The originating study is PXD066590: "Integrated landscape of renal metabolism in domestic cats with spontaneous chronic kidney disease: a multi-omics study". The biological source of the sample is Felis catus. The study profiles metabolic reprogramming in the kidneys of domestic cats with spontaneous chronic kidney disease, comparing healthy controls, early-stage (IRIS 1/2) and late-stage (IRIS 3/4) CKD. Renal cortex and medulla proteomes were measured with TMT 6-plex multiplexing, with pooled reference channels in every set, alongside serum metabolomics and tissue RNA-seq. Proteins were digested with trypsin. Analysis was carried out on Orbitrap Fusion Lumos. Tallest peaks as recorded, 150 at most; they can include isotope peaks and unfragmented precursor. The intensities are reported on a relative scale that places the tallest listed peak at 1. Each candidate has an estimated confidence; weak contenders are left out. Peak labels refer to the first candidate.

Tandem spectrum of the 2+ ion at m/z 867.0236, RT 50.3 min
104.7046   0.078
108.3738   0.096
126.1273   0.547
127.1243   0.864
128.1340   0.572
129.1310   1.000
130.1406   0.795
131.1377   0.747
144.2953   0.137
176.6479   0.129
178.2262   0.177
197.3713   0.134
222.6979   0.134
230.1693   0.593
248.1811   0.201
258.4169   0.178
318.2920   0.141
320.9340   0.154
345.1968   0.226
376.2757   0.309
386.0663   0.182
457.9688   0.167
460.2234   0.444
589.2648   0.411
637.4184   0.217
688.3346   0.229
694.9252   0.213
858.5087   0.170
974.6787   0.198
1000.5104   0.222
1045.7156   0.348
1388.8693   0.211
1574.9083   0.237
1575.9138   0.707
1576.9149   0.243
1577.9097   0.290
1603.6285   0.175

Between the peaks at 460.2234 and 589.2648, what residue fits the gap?
The spacing comes out at 129.0414. That corresponds to glutamate (E), residue mass 129.0426.

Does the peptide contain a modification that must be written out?
Modified: yes (a TMT 6/10/11-plex tag on the N-terminus, a TMT 6/10/11-plex tag on K8 and a TMT 6/10/11-plex tag on K9).

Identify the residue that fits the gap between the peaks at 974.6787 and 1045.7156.
Delta = 71.0369; match: alanine (A) (residue mass 71.0371).

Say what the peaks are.
376.2757 y1 +K[TMT6plex], 974.6787 y4 +QLK[TMT6plex], 1045.7156 y5 +A, 637.4184 y7++ +EV, 1388.8693 y8 +D, 694.9252 y8++, 345.1968 b1 +[TMT6plex]-D, 460.2234 b2 +D, 589.2648 b3 +E, 688.3346 b4 +V, 1000.5104 b7 +AQL, 858.5087 precursor-NH3++, 230.1693 whole tag, 126.1273 reporter ion, 127.1243 reporter ion, 128.1340 reporter ion, 129.1310 reporter ion, 130.1406 reporter ion, 131.1377 reporter ion

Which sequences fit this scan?
[TMT6plex]-DDEVAQLK[TMT6plex]K[TMT6plex]
Chance of being right: 99%

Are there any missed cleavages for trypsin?
Number missed: 1, directly after K8.

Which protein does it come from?
L-lactate dehydrogenase (LDHB, A0ABI7YQD8), residues 328 to 336.